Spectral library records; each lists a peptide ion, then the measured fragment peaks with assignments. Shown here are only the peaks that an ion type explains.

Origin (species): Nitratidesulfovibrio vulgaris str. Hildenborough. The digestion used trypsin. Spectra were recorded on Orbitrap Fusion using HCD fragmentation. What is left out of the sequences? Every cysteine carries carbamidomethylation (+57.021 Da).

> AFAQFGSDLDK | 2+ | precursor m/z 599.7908
191.119 ... 1000 a2 / 781.377 ... 828 y7 / 219.114 ... 667 b2 / 980.472 ... 612 y9 / 634.307 ... 550 y6 / 120.081 ... 545 immonium F / 892.411 ... 315 y8-NH3 / 262.141 ... 177 y2
446.215 ... 159 y8-H2O²⁺ / 290.151 ... 154 b3 / 200.104 ... 150 internal AQ / 909.436 ... 145 y8 / 375.225 ... 130 y3 / 101.072 ... 122 immonium Q / 147.114 ... 100 y1 / 577.284 ... 94 y5
891.429 ... 92 y8-H2O / 347.173 ... 81 internal FAQ / 490.251 ... 78 y4 / 129.103 ... 57 y1-H2O / 407.158 ... 26 internal FGSD / 763.370 ... 22 y7-H2O / 130.087 ... 22 y1-NH3
Chance of being right: 99%